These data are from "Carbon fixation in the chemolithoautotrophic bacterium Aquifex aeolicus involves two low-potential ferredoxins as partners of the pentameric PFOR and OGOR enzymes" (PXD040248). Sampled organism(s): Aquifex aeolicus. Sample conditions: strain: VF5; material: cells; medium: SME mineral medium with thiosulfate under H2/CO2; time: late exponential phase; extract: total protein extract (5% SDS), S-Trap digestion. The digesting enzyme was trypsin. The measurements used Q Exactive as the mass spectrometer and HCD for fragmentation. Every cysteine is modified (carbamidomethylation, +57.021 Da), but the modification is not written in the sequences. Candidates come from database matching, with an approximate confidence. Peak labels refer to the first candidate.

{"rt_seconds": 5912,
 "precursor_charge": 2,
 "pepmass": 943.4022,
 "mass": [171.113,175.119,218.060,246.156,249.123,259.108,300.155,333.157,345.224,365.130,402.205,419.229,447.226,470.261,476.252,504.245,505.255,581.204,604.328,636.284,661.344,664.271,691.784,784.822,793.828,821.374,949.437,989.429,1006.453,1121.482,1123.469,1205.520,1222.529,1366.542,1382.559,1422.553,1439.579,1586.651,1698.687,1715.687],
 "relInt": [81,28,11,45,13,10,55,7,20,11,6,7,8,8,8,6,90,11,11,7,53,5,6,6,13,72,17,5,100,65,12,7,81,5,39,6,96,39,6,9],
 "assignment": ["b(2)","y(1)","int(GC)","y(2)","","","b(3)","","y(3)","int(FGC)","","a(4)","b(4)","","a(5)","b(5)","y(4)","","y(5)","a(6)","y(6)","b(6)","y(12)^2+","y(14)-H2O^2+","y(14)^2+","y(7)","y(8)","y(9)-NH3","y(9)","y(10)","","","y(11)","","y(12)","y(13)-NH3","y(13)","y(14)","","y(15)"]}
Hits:
1. GIEFGCTDGQCGVCVAR (confidence 99%)
Error: -1.0 ppm
Intensity explained: 92%
Bonds covered: 15 of 16
Cleavage: one end was not made by the enzyme
Stretches of unproven order: G1-I2